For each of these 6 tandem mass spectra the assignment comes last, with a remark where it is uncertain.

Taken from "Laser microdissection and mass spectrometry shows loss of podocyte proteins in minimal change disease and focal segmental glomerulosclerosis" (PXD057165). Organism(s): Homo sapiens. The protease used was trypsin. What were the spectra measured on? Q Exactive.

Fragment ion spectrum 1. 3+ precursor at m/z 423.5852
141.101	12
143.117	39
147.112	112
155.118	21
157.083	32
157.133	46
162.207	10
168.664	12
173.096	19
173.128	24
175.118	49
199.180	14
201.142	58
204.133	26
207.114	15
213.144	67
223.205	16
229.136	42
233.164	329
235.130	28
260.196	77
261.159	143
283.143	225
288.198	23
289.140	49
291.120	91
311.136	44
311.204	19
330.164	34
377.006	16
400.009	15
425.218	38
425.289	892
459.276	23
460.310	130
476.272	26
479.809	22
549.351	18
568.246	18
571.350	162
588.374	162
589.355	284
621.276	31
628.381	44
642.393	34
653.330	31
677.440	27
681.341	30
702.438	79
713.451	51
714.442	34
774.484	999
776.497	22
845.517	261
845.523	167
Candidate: YFIAPAK[+14.0157]FLGK
Reliability: probable
Could also be: none in contention
Annotation: 774.48 y7; 283.14 a2; 845.52 y8; 147.11 y1; 311.14 b2; 628.38 int PAK[+14.0157]FLG; 677.44 y6; 204.13 y2; 479.81 y9++; 311.20 int PAK[+14.0157]

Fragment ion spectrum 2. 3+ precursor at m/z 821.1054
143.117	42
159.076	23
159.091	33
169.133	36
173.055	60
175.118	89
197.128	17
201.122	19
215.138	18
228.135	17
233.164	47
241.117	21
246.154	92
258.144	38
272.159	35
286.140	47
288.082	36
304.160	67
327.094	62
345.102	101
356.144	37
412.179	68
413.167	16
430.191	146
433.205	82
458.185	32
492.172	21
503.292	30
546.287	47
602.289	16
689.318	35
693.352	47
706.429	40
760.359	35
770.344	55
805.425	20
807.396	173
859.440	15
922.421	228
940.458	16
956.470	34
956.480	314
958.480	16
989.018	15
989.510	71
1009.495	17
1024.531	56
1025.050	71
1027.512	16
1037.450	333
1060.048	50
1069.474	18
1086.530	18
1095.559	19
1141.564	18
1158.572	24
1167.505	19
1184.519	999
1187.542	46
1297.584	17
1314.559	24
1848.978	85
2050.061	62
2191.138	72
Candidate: SALAAAQTQVAEYK[+42.0106]QLKDTLNR
Reliability: unlikely
Could also be: SALAAAQTQVAEYKQLK[+42.0106]DTLNR (unlikely)
Positional isomers that this scan does not fully resolve.
Annotation for the leading candidate: 175.12 y1; 1848.98 y15; 1024.53 y17++; 1060.05 y18++; 143.12 Imm-K(ac); 272.16 b3; 503.29 y4; 159.08 b2; 1095.56 y19++; 1141.56 b12; 989.02 y16++

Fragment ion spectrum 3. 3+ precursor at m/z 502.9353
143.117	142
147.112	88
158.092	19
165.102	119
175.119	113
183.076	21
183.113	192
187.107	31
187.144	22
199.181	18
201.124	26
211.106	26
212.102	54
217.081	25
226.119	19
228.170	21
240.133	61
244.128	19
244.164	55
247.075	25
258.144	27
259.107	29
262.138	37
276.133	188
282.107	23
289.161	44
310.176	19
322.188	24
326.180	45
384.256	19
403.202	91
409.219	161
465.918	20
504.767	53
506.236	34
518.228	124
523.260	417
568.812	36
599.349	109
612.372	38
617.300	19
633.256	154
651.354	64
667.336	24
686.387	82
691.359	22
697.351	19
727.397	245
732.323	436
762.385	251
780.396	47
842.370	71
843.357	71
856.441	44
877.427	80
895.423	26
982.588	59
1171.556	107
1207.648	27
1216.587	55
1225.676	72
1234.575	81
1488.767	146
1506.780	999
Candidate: LK[+14.0157]QVEDEKNSFR
Reliability: probable
Could also be: none in contention
Annotation: 1506.78 parent; 523.26 y4; 762.39 y6-H2O; 727.40 b6; 409.22 y3; 175.12 y1; 1234.58 y10-NH3; 877.43 y7-H2O; 651.35 y5; 780.40 y6; 326.18 y5++; 856.44 b7; 612.37 b5; 262.14 y4++; 506.24 y4-NH3; 895.42 y7; 322.19 y2; 697.35 y11++; 617.30 y10-H2O++; 158.09 y1-NH3; 384.26 b3

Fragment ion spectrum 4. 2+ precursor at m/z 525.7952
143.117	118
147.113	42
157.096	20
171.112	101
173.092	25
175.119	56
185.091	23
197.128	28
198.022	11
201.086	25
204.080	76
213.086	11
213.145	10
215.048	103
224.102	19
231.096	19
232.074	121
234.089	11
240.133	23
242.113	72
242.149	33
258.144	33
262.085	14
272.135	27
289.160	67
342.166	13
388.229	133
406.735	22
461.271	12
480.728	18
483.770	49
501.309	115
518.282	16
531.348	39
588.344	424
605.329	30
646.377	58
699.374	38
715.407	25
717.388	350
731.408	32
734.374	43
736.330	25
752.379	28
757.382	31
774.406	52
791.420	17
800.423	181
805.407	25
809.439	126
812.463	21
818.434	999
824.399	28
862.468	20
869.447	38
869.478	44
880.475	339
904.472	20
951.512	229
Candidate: VAAYDK[+14.0157]LEK
Reliability: probable
Could also be: none in contention
Annotation: 880.48 y7; 951.51 y8; 809.44 y6; 143.12 a2; 171.11 b2; 646.38 y5; 147.11 y1; 531.35 y4; 258.14 y2-H2O; 242.15 b3; 862.47 y7-H2O; 904.47 b8; 791.42 y6-H2O

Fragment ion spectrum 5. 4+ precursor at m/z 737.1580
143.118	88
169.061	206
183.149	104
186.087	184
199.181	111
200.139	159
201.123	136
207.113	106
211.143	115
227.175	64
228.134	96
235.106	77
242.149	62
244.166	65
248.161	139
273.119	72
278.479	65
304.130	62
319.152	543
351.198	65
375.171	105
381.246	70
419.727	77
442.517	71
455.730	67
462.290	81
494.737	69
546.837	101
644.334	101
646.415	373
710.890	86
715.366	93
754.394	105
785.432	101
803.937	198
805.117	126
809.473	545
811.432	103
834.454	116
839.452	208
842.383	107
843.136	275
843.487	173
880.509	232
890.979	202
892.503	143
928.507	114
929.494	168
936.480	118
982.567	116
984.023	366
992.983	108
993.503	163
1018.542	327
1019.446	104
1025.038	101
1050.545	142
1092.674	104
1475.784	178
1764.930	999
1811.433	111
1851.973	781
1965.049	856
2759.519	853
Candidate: ANSFLGEK[+14.0157]ASAGLLGAHAAAITAYALTLTK
Reliability: unlikely
Could also be: ANSFLGE[+14.0157]KASAGLLGAHAAAITAYALTLTK (unlikely)
Positional isomers that this scan does not fully resolve.
Annotation for the leading candidate: 1965.05 b21; 1851.97 b20; 809.47 y7; 646.42 y6; 880.51 y8; 169.06 b2-NH3; 890.98 b19++; 186.09 b2; 843.49 y17++; 248.16 y2; 805.12 y25+++; 811.43 b17-NH3++; 1025.04 b22-NH3++; 462.29 y4; 273.12 b3; 242.15 int AGL

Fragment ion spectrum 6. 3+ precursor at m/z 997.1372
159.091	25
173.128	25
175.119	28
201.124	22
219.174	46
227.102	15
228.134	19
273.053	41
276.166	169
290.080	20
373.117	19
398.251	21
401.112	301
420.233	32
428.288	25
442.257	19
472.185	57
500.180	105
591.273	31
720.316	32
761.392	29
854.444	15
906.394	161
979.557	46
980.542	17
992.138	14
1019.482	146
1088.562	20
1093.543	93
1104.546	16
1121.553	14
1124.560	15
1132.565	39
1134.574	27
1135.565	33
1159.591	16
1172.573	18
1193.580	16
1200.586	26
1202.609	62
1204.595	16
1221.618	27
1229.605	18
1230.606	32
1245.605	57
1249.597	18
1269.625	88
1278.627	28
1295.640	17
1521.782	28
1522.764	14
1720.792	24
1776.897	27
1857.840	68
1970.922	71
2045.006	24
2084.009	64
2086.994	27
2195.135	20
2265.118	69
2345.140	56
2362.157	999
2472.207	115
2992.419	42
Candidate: C[+39.9949]EQVQPGYFRPFLDHLIWEAEDTR
Reliability: likely
Could also be: none in contention
Annotation: 2362.16 y19; 401.11 b3; 276.17 y2; 906.39 y7; 1019.48 y8; 2472.21 y20-H2O; 500.18 b4; 1269.63 y10; 1970.92 b16; 2265.12 y18; 1857.84 b15; 2084.01 b17; 472.19 a4; 1245.61 y20++; 2345.14 y19-NH3; 273.05 b2; 1132.57 y9; 720.32 y6; 591.27 y5; 175.12 y1; 159.09 Imm-W; 1720.79 b14; 2045.01 y16; 228.13 int QV; 373.12 a3; 1172.57 y19-H2O++; 1104.55 y17++